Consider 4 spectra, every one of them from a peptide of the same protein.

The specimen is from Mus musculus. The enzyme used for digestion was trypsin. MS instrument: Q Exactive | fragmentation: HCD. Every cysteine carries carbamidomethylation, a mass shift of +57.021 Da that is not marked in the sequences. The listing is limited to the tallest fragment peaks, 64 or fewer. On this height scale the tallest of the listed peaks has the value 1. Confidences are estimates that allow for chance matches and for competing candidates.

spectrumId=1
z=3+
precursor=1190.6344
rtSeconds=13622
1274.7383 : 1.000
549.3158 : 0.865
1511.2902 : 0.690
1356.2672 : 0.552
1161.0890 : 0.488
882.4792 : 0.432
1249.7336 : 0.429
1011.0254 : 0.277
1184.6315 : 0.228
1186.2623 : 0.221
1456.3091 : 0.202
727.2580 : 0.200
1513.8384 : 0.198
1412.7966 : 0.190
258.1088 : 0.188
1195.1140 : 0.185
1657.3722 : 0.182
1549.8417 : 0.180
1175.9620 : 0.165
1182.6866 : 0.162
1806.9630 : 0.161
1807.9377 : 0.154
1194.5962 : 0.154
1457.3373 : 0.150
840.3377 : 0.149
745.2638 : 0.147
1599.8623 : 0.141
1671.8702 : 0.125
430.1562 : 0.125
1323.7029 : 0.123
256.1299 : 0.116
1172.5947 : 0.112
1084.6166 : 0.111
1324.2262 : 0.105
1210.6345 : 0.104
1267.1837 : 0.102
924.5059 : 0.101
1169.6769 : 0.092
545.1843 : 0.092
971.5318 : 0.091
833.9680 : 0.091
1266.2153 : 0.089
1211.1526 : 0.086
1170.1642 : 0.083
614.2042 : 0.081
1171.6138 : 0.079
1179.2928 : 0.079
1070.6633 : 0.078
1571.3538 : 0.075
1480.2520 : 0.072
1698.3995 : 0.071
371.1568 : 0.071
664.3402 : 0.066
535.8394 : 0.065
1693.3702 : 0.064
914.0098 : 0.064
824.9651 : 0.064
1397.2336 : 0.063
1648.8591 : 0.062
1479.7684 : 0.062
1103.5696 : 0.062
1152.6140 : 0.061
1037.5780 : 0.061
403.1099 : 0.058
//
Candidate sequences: {"ARVALTGLTVAEYFRDQEGQDVLLFIDNIFR": 0.99}
What each peak is: y4 at 549.3158, b27++ at 1511.2902, b21++ at 1161.0890, b16++ at 882.4792, y10 at 1249.7336, b18++ at 1011.0254, precursor-H2O+++ at 1184.6315, int. QE at 258.1088, y13 at 1549.8417, b12 at 1182.6866, y15 at 1806.9630, y19++ at 1194.5962, y29++ at 1671.8702, int. DQEG at 430.1562, b24++ at 1323.7029, b22++ at 1210.6345, y7 at 924.5059, b30++ at 1698.3995, y5 at 664.3402, b15++ at 824.9651, b25++ at 1397.2336, y25++ at 1479.7684, b20++ at 1103.5696, y8 at 1037.5780

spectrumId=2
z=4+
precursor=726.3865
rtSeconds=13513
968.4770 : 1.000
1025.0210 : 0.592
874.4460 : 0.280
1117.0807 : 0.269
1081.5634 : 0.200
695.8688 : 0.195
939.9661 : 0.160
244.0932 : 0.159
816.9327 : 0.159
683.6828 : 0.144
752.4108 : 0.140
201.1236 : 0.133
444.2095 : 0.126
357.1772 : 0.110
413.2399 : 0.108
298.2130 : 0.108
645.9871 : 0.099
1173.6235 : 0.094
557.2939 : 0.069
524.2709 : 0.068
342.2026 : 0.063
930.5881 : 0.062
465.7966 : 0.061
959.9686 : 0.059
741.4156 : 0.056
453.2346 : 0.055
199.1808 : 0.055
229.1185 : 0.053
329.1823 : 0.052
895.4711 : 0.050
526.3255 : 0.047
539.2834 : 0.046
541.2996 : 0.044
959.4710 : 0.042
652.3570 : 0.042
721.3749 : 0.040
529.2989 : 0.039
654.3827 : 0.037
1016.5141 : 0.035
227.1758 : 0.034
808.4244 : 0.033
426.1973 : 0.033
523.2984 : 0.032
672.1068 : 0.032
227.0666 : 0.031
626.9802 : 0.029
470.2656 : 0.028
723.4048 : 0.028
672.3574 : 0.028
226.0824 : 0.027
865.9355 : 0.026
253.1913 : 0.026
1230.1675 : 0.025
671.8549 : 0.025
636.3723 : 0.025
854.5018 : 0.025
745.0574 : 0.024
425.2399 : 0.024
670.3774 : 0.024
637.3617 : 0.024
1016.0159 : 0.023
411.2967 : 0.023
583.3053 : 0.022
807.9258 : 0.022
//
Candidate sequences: {"SLQDIIAILGMDELSEEDKLTVSRAR": 0.99}
What each peak is: y17++ at 968.4770, y18++ at 1025.0210, y15++ at 874.4460, y20++ at 1117.0807, y19++ at 1081.5634, y12++ at 695.8688, y16++ at 939.9661, int. QD at 244.0932, y14++ at 816.9327, y18+++ at 683.6828, y13++ at 752.4108, b2 at 201.1236, b4 at 444.2095, int. LQD at 357.1772, int. DIIA at 413.2399, int. IIA at 298.2130, y17+++ at 645.9871, y21++ at 1173.6235, b5 at 557.2939, int. DII at 342.2026, y8 at 930.5881, y8++ at 465.7966, y17-NH3++ at 959.9686, b7 at 741.4156, int. II-CO at 199.1808, int. DI at 229.1185, b3 at 329.1823, b5-H2O at 539.2834, y17-H2O++ at 959.4710, y11++ at 652.3570, y19+++ at 721.3749, a5 at 529.2989, y18-NH3++ at 1016.5141, int. II at 227.1758, y14-NH3++ at 808.4244, b4-H2O at 426.1973, y16+++ at 626.9802, int. LQDI at 470.2656, b7-H2O at 723.4048, y15-NH3++ at 865.9355, y22++ at 1230.1675, b8 at 854.5018, y20+++ at 745.0574, b6 at 670.3774, y18-H2O++ at 1016.0159, int. IIAI at 411.2967, y15+++ at 583.3053, y14-H2O++ at 807.9258

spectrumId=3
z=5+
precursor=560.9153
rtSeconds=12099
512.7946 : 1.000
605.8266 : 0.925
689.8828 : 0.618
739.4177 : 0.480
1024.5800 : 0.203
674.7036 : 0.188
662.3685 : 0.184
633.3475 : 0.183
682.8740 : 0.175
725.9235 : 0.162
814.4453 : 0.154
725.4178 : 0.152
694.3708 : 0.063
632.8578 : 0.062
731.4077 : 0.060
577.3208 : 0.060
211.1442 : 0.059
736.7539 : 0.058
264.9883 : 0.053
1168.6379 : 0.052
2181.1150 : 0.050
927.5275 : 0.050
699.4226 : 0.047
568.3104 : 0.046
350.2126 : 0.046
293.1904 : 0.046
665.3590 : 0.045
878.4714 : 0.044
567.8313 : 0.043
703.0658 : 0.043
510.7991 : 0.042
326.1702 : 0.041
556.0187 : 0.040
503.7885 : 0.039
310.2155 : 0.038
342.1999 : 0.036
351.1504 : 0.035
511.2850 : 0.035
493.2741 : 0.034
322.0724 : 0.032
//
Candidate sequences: {"IPVGPETLGRIMNVIGEPIDERGPIK": 0.99}
What each peak is: y9++ at 512.7946, y11++ at 605.8266, b13++ at 689.8828, b14++ at 739.4177, y9 at 1024.5800, y12++ at 662.3685, y7 at 814.4453, b7 at 694.3708, b12++ at 632.8578, y10++ at 577.3208, b2 at 211.1442, y20+++ at 736.7539, y8 at 927.5275, y6 at 699.4226, y10-H2O++ at 568.3104, y6++ at 350.2126, y18+++ at 665.3590, y19+++ at 703.0658, b10++ at 510.7991, int. PID at 326.1702, y9-H2O++ at 503.7885, b3 at 310.2155, y9+++ at 342.1999

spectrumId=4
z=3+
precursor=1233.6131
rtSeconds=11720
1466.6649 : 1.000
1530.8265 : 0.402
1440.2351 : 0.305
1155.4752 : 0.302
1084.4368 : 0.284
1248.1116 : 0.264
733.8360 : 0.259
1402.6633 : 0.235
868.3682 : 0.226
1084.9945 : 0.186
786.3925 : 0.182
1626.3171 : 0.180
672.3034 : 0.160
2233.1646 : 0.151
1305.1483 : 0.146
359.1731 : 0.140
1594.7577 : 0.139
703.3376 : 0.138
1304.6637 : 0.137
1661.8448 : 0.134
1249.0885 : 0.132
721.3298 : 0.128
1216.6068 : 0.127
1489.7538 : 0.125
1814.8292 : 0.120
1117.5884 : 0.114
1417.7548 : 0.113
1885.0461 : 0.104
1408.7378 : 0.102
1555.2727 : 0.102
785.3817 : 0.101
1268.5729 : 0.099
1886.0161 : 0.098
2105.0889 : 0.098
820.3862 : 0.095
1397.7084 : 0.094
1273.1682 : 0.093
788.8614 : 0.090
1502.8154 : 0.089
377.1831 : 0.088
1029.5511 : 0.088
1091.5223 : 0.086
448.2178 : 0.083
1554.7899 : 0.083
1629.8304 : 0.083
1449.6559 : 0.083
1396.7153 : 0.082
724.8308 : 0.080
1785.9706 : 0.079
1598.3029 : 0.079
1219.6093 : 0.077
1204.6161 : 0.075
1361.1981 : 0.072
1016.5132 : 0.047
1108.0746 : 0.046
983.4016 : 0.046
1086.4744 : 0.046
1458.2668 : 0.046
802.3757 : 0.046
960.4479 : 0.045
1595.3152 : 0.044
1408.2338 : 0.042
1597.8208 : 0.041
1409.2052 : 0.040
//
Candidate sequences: {"FTQAGSEVSALLGRIPSAVGYQPTLATDM(+15.99)GTMQER": 0.85, "FTQAGSEVSALLGRIPSAVGYQPTLATDMGTM(+15.99)QER": 0.15}
The doubt is over which residue is modified.
What each peak is (top candidate): y13 at 1466.6649, b15 at 1530.8265, y27++ at 1440.2351, y10 at 1155.4752, y9 at 1084.4368, y23++ at 1248.1116, y13++ at 733.8360, y13-CH4SO at 1402.6633, y7 at 868.3682, y20++ at 1084.9945, y31++ at 1626.3171, b22 at 2233.1646, b3-H2O at 359.1731, y24++ at 1304.6637, y32++ at 1661.8448, y6 at 721.3298, b29++ at 1489.7538, y16 at 1814.8292, b14 at 1417.7548, b19 at 1885.0461, y27-CH4SO++ iso1 at 1408.7378, y11 at 1268.5729, b21 at 2105.0889, b8 at 820.3862, y14-H2O++ at 788.8614, b3 at 377.1831, b11 at 1091.5223, b4 at 448.2178, y32-CH4SO++ at 1629.8304, y13-NH3 at 1449.6559, y26++ at 1396.7153, y13-H2O++ at 724.8308, b18 at 1785.9706, y22++ at 1219.6093, b12 at 1204.6161, y25++ at 1361.1981, b22-H2O++ at 1108.0746, y8 at 983.4016, b8-H2O at 802.3757, b10-H2O at 960.4479, y27-CH4SO++ at 1408.2338, y30++ at 1597.8208

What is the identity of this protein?
ATP synthase F(1) complex catalytic subunit beta, mitochondrial (Atp5f1b, P56480).

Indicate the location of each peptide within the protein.
IPVGPETLGRIMNVIGEPIDERGPIK (134-159), ARVALTGLTVAEYFRDQEGQDVLLFIDNIFR (280-310), FTQAGSEVSALLGRIPSAVGYQPTLATDMGTMQER (311-345), SLQDIIAILGMDELSEEDKLTVSRAR (433-458).

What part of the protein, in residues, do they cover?
118 of its 529 residues (22%).